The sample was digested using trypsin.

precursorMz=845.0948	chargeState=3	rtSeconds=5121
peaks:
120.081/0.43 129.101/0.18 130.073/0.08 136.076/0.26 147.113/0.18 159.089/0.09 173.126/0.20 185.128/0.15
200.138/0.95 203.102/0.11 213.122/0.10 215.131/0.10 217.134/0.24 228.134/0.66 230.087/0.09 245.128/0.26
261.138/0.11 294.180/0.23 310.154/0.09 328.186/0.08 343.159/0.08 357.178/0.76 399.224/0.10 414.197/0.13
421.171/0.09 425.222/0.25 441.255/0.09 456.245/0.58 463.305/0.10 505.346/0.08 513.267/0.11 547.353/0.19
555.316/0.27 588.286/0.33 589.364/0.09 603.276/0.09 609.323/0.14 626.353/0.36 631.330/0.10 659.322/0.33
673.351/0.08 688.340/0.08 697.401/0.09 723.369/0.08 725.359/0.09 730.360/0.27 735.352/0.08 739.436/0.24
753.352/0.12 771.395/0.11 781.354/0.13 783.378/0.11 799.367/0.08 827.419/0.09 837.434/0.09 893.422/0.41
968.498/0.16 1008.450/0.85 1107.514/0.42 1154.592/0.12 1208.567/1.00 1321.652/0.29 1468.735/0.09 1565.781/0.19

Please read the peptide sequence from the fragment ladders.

The precursor appears at m/z 845.0948 with charge 3+; its neutral mass is 2532.263 Da.

y series read C-terminus first; origin at water plus a proton (19.018):
y1 147.113: +128.095 = K
y2 294.180: +147.067 = F
y3 425.222: +131.042 = M
y4 588.286: +163.064 = Y
y5 659.322: +71.036 = A
y6 730.360: +71.038 = A
y7 893.422: +163.062 = Y
y8 1008.450: +115.028 = D
y9 1107.514: +99.064 = V
y10 1208.567: +101.053 = T
y11 1321.652: +113.085 = L/I
y13 1565.781: +244.129 = perhaps F + P, or L/I + M (order unknown)
The gap from the last y ion to the whole peptide (MH+) is 967.49, which corresponds to an unresolved gap

b-ion series, N-terminus onward, starting at 1.007 (a proton):
b2 228.134: +227.127 = perhaps A + R, or L/I + N, or Q + V (order unknown)
b3 357.178: +129.044 = E
b4 456.245: +99.067 = V
b5 555.316: +99.071 = V
b6 626.353: +71.037 = A
b7 739.436: +113.083 = L/I
b9 968.498: +229.062 = perhaps D + N (order unknown)

Combined: [227.127 Da]EVVAL[229.062 Da][244.129 Da]LTVDYAAYMFK. These steps give only the mass of each gap. Any L could be I.

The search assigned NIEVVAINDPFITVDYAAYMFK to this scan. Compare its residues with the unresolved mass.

NI accounts for the 227.127 gap (calc. 227.127).
ND accounts for the 229.062 gap (calc. 229.070).
PF accounts for the 244.129 gap (calc. 244.121).
The whole peptide comes to 2532.261 Da, against 2532.263 measured.

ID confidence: firm
Matched peaks: immonium F at 120.081 | y1-H2O+ at 129.101 | immonium Y at 136.076 | y1+ at 147.113 | AI internal at 185.128 | a2+ at 200.138 | PF-CO internal at 217.134 | b2+ at 228.134 | PF internal at 245.128 | y2+ at 294.180 | EVV internal at 328.186 | IND internal at 343.159 | b3+ at 357.178 | EVVA internal at 399.224 | AIND internal at 414.197 | DYAA internal at 421.171 | y3+ at 425.222 | b4+ at 456.245 | b5+ at 555.316 | y4+ at 588.286 | b6-NH3+ at 609.323 | b6+ at 626.353 | y5+ at 659.322 | PFITVD internal at 673.351 | y6+ at 730.360 | b7+ at 739.436 | y7+ at 893.422 | b9+ at 968.498 | y8+ at 1008.450 | y9+ at 1107.514 | y10+ at 1208.567 | y11+ at 1321.652 | y13+ at 1565.781